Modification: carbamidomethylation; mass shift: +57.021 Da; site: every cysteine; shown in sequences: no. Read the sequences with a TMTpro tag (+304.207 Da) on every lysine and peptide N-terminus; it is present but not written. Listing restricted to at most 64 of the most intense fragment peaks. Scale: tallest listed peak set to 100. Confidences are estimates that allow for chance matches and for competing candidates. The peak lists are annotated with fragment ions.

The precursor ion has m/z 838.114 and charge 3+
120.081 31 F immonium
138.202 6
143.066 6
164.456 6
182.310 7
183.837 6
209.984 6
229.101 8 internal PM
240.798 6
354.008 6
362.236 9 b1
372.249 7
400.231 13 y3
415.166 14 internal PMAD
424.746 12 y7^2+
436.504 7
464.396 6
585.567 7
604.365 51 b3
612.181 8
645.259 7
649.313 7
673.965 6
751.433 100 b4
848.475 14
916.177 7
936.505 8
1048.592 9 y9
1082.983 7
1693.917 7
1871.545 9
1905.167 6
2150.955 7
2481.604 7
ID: GIEFPMADLDALSPIHTPQR
Estimated probability: 90%
Modified residues: only the fixed ones
Bonds covered: 6 of 19
From protein: Target of myb1 like 2 membrane trafficking protein (Tom1l2, A0A8I5ZP70)
Protein's organism: Rattus norvegicus
Measured neutral mass: 2511.320 Da
Order not fixed by the main ion series: I2-E3, P5-A11, L12-S13, P14-T17, P18-R20

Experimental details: Sample species: Rattus norvegicus. The peptides come from proteins digested with trypsin. The instrument in this experiment was Orbitrap Fusion; ions were fragmented by HCD.